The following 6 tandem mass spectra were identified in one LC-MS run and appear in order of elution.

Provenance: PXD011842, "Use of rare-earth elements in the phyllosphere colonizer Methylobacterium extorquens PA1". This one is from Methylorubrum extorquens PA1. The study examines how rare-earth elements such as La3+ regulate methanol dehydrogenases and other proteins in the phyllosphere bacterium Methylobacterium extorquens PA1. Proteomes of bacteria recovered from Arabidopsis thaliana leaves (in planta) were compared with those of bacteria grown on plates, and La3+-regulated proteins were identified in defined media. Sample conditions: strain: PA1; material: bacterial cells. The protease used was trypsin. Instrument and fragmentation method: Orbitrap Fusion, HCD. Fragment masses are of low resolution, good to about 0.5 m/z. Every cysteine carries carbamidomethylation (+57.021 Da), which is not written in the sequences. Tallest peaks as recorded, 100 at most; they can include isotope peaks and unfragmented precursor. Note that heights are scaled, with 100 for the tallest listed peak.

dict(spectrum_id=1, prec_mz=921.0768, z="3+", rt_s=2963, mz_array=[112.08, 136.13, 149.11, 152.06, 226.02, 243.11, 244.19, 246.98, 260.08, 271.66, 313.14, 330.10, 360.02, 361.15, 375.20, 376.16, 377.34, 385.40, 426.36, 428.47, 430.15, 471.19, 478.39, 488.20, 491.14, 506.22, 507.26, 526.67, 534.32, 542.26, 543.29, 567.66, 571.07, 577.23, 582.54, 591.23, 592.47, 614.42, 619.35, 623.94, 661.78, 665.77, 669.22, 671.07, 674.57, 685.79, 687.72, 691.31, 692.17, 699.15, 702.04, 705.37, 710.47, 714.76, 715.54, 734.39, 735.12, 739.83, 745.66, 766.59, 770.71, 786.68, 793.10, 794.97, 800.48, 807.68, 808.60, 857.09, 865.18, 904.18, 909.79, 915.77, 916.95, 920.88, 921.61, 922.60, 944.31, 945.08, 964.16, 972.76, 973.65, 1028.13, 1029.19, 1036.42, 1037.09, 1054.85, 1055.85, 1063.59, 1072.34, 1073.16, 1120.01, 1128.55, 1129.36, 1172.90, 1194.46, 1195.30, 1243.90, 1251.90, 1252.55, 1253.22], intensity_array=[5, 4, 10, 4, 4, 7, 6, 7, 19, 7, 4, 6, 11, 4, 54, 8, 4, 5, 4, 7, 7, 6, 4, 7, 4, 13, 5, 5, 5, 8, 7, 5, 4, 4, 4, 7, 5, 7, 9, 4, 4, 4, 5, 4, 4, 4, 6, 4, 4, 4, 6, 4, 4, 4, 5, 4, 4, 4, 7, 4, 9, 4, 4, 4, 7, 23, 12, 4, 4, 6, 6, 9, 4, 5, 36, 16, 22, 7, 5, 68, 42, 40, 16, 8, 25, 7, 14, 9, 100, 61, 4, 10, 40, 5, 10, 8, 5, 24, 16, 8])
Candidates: {"MQDMIAQGGTDGESAETGPDLDRGPGR": 0.99}
Elemental formula: C109H177N35O45S2 | Intensity explained: 39% | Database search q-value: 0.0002
Fragment ions: 542.26 is y5; 671.07 is y13++; 807.68 is y16++; 865.18 is y17++; 915.77 is y18++; 944.31 is y19++; 972.76 is y20++; 1072.34 is y22++; 1128.55 is y23++; 1194.46 is y24++; 1251.90 is y25++; 260.08 is b2; 375.20 is b3; 506.22 is b4; 619.35 is b5; 1252.55 is y12-NH3; 488.20 is b4-H2O; 770.71 is y7 or y15-NH3++; 376.16 is b3 isotope; 507.26 is b4 isotope

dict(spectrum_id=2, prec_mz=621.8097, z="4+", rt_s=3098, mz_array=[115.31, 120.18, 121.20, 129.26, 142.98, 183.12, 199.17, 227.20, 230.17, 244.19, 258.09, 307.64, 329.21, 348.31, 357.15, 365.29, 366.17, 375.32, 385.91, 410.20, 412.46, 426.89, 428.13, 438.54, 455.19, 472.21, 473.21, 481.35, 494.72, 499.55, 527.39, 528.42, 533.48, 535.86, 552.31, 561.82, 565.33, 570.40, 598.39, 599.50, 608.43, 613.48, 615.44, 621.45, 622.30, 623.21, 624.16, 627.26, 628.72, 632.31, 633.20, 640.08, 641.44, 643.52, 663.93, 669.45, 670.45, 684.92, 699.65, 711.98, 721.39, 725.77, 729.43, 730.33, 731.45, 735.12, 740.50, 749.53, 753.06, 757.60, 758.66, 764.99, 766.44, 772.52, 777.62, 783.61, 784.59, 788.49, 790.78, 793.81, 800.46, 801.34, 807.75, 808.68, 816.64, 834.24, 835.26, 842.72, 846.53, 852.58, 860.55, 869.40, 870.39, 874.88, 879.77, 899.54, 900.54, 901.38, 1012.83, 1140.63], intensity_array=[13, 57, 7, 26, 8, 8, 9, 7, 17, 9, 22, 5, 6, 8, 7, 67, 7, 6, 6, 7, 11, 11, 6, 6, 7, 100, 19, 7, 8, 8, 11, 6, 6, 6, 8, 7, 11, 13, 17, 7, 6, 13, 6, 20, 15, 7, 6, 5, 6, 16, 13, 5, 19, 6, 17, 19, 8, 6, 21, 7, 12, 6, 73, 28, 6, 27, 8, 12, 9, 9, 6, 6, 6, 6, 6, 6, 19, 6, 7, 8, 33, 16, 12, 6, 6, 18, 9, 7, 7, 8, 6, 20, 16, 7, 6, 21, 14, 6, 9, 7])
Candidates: {"EVKPEDNGFAAADKLVAPCPAER": 0.99}
Elemental formula: C107H170N30O36S | Intensity explained: 46% | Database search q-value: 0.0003
Fragment ions: 375.32 is y3; 472.21 is y4; 632.31 is y5; 729.43 is y6; 365.29 is y6++; 800.46 is y7; 899.54 is y8; 699.65 is y13++; 735.12 is y14++; 753.06 is y21+++; 115.31 is b2++; 869.40 is b8; 565.33 is b5-H2O; 784.59 is b15-H2O++; 329.21 is a3; 663.93 is y12++ or b13-H2O++; 120.18 is imm(F); 473.21 is y4 isotope; 730.33 is y6 isotope; 801.34 is y7 isotope; 900.54 is y8 isotope

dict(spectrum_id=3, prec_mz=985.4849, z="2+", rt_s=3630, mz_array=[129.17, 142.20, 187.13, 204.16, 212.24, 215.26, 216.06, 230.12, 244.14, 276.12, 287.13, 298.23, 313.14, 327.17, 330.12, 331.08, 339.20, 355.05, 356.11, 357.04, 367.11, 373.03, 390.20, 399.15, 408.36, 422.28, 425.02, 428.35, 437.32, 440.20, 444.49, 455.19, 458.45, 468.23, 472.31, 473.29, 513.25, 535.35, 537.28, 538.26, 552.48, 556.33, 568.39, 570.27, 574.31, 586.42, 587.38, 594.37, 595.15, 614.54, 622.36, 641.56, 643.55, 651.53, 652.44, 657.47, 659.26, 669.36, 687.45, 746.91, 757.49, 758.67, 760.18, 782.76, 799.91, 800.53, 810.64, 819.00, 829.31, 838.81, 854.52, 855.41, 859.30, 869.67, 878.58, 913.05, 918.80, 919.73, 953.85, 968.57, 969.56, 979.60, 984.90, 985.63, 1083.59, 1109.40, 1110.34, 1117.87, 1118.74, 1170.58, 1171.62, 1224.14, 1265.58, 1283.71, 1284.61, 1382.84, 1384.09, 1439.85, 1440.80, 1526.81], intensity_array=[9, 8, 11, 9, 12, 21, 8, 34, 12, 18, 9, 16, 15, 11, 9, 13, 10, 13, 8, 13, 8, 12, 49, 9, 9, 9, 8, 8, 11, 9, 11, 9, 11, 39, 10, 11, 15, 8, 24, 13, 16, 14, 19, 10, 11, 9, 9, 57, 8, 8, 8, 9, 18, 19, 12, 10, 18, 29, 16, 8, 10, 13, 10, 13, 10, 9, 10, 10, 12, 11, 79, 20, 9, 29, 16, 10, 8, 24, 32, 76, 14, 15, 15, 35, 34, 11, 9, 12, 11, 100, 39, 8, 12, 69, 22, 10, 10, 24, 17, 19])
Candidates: {"ITTQSGVLSDNPYGFNTR": 0.99}
Elemental formula: C85H132N24O30 | Intensity explained: 46% | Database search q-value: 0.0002
Fragment ions: 276.12 is y2; 390.20 is y3; 537.28 is y4; 594.37 is y5; 757.49 is y6; 854.52 is y7; 968.57 is y8; 1083.59 is y9; 1170.58 is y10; 1283.71 is y11; 1382.84 is y12; 1439.85 is y13; 1526.81 is y14; 878.58 is y16++; 215.26 is b2; 687.45 is b7; 800.53 is b8; 298.23 is b3-H2O; 669.36 is b7-H2O; 187.13 is a2; 855.41 is y7 isotope; 969.56 is y8 isotope; 1171.62 is y10 isotope; 1284.61 is y11 isotope; 1440.80 is y13 isotope

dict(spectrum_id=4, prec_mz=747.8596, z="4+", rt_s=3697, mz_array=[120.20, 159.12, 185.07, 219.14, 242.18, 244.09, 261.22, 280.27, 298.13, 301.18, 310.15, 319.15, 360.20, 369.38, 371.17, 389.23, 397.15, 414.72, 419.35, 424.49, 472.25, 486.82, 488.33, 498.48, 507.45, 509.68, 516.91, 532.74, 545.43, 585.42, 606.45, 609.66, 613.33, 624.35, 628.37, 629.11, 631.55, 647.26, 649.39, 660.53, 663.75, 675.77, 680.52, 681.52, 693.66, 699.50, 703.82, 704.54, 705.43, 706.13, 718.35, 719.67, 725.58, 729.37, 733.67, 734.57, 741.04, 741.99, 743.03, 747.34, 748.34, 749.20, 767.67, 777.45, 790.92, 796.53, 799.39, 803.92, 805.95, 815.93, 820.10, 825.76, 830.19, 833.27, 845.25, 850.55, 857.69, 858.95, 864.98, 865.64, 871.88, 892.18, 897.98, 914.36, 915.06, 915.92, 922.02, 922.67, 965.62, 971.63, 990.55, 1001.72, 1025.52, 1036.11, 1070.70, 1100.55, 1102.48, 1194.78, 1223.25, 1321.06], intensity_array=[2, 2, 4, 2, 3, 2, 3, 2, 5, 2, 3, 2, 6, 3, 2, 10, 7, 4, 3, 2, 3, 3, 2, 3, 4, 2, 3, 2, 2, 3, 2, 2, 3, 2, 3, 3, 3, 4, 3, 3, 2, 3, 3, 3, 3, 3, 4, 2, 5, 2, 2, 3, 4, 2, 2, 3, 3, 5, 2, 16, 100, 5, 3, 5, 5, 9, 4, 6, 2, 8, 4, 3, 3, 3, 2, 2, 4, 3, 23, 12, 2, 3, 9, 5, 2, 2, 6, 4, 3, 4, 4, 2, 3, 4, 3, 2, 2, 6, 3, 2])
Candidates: {"SPLVFGSTEEVECVGKYYDGRQPSAGR": 0.99}
Elemental formula: C129H198N36O44S | Intensity explained: 21% | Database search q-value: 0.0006
Fragment ions: 777.45 is y14++; 857.69 is y15++; 922.02 is y16++; 971.63 is y17++; 1036.11 is y18++; 1194.78 is y21++; 1223.25 is y22++; 815.93 is y22+++; 864.98 is y23+++; 897.98 is y24+++; 185.07 is b2; 298.13 is b3; 397.15 is b4; 718.35 is b13++; 796.53 is b15++; 120.20 is imm(F)

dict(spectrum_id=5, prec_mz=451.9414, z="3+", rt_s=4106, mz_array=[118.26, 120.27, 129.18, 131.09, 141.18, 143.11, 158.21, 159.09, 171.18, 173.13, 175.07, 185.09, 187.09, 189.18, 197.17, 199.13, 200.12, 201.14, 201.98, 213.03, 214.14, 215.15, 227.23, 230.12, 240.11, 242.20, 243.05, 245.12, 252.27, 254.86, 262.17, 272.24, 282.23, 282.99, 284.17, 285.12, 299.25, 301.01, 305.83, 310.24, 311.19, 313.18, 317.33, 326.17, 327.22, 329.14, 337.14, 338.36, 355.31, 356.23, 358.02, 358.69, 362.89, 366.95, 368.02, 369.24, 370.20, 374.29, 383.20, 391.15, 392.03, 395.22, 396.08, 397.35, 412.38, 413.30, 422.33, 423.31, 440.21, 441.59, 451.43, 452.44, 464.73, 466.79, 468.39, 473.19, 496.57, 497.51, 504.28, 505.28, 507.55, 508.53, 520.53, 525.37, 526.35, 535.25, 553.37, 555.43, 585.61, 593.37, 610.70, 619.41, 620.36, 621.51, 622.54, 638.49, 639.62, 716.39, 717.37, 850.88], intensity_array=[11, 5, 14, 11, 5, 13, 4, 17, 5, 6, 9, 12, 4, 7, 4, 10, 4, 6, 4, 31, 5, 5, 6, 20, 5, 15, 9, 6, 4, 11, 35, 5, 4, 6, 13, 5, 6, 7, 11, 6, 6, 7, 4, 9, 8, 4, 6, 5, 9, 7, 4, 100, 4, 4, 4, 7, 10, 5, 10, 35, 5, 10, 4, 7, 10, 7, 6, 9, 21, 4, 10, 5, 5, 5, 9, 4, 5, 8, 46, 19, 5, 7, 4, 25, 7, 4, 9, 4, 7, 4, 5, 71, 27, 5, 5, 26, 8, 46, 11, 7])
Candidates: {"LKLLGLPDIESR": 0.99}
Elemental formula: C61H108N16O18 | Intensity explained: 46% | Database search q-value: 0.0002
Fragment ions: 175.07 is y1; 262.17 is y2; 391.15 is y3; 504.28 is y4; 619.41 is y5; 716.39 is y6; 358.69 is y6++; 242.20 is b2; 355.31 is b3; 468.39 is b4; 525.37 is b5; 638.49 is b6; 392.03 is y3 isotope; 505.28 is y4 isotope; 526.35 is b5 isotope; 620.36 is y5 isotope; 639.62 is b6 isotope; 717.37 is y6 isotope

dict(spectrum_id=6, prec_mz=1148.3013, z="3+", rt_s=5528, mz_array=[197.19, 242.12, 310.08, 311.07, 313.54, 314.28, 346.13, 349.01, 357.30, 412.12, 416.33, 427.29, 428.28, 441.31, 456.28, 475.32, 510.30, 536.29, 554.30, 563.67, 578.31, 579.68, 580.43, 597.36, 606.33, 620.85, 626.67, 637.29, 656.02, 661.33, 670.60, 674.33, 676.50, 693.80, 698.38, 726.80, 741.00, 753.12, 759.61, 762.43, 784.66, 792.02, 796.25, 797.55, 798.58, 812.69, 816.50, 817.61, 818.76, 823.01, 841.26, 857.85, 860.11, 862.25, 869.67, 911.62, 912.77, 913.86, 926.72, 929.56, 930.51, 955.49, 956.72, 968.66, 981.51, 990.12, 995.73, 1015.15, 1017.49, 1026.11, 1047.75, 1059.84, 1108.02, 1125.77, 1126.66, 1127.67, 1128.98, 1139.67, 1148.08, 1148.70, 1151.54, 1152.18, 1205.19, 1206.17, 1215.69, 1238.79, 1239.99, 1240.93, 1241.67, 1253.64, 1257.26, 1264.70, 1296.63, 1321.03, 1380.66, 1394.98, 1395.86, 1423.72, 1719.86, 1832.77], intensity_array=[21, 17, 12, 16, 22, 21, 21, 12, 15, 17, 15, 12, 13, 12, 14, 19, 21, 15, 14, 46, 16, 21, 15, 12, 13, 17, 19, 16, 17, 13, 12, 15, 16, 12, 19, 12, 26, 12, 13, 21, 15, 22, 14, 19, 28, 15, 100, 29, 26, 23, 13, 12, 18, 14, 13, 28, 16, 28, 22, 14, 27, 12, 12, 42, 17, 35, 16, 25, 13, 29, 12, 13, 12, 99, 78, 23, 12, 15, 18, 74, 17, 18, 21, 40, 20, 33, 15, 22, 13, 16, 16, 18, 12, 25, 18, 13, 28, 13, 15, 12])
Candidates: {"VLGSVNKVIIDQNGGVAGANAAGVLPVLPLMENGR": 0.90}
Elemental formula: C150H256N44O46S | Intensity explained: 28% | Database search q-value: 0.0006
Fragment ions: 346.13 is y3; 475.32 is y4; 606.33 is y5; 816.50 is y7; 929.56 is y8; 1125.77 is y10; 563.67 is y10++; 1238.79 is y11; 1394.98 is y13; 357.30 is b4; 456.28 is b5; 698.38 is b7; 1380.66 is b13; 911.62 is y8-H2O; 797.55 is b8 or b16++; 817.61 is y7 isotope; 912.77 is y8-H2O isotope; 1126.66 is y10 isotope